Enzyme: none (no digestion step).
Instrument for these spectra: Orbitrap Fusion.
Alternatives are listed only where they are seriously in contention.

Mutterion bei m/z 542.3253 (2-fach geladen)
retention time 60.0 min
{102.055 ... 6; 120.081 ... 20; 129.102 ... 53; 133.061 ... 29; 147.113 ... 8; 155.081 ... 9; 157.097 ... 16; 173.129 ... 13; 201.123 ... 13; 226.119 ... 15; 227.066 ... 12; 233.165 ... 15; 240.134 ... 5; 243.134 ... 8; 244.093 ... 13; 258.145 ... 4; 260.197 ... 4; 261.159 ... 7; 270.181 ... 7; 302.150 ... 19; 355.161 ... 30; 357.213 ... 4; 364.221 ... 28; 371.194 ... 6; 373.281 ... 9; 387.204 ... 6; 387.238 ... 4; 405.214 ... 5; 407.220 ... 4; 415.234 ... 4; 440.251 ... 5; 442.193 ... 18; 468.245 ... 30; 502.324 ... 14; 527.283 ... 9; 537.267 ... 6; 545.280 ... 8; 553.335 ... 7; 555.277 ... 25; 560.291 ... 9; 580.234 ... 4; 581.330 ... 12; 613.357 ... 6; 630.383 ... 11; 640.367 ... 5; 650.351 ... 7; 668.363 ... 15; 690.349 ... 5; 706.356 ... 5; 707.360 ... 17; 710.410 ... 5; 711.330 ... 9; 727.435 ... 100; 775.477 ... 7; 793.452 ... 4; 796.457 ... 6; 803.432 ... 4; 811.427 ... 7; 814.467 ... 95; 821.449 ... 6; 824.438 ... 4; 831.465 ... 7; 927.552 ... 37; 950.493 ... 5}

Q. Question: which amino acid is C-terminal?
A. K, that is, lysine.

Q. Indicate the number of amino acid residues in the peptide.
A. It contains 10 residues.

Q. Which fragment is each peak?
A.
mz,ion
147.113,y1
260.197,y2
373.281,y3
502.324,y4
630.383,y5
727.435,y6
364.221,y6²⁺
814.467,y7
927.552,y8
157.097,b2
270.181,b3
357.213,b4
613.357,y5-NH3
710.410,y6-NH3
796.457,y7-H2O
129.102,a2
173.129,int(IS-CO)
201.123,int(IS)
226.119,int(PQ)
243.134,int(EL)
355.161,int(PQE)
371.194,int(QEL)
442.193,int(SPQE)
468.245,int(PQEL)
581.330,int(PQELL)
102.055,imm E

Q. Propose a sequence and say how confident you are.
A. GVISPQELLK, 99%

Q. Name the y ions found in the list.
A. y1, y2, y3, y4, y5, y6, y7 and y8.

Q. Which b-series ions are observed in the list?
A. b2, b3 and b4.